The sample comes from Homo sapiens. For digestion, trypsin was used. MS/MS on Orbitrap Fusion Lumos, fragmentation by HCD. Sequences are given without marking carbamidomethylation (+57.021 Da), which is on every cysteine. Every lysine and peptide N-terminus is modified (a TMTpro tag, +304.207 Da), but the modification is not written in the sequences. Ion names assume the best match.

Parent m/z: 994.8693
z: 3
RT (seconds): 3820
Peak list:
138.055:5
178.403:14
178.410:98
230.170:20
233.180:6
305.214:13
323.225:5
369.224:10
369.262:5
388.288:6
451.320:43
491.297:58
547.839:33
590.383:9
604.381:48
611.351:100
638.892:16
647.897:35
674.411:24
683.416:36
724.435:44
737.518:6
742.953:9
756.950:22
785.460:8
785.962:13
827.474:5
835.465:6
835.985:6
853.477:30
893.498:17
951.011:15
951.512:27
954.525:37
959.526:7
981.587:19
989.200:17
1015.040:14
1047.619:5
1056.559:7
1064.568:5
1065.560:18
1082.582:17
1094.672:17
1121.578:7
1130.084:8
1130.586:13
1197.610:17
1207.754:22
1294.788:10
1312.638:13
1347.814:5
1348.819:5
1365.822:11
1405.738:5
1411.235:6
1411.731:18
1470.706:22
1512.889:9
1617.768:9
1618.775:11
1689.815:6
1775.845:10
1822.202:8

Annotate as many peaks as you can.
451.32 = y1 +K; 611.35 = y2 +C; 724.44 = y3 +I; 853.48 = y4 +E; 954.53 = y5 +T; 1082.58 = y6 +Q; 1197.61 = y7 +D; 1312.64 = y8 +D; 1470.71 = y10 +GT; 1617.77 = y11 +F; 1775.85 = y13 +SA; 737.52 = b1 +K; 369.26 = b1++; 981.59 = b3 +ED; 491.30 = b3++; 1094.67 = b4 +L; 547.84 = b4++; 1207.75 = b5 +I; 604.38 = b5++; 1294.79 = b6 +S; 647.90 = b6++; 1365.82 = b7 +A; 683.42 = b7++; 1512.89 = b8 +F; 756.95 = b8++; 785.46 = b9++ +G; 835.99 = b10++ +T; 893.50 = b11++ +D; 951.01 = b12++ +D; 1015.04 = b13++ +Q; 1065.56 = b14++ +T; 1130.08 = b15++ +E; 835.47 = y4-H2O; 1064.57 = y6-H2O; 638.89 = b6-H2O++; 1347.81 = b7-H2O; 674.41 = b7-H2O++; 827.47 = b10-NH3++; 1056.56 = b14-H2O++; 1121.58 = b15-NH3++; 989.20 = prec-NH3+++; 305.21 = cleaved tag; 785.96 = b9++ isotope; 951.51 = b12++ isotope; 1130.59 = b15++ isotope; 1348.82 = b7-H2O isotope; 1618.78 = y11 isotope

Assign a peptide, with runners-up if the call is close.
1. KEDLISAFGTDDQTEICK (prob. 0.99)

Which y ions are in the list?
y1, y2, y3, y4, y5, y6, y7, y8, y10, y11 and y13.

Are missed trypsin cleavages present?
1, C-terminal to K1.

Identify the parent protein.
Ribosome maturation protein SBDS (SBDS, Q9Y3A5), residues 68 to 85.

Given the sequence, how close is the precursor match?
Calculated m/z 994.8685 implies an error of +0.8 ppm.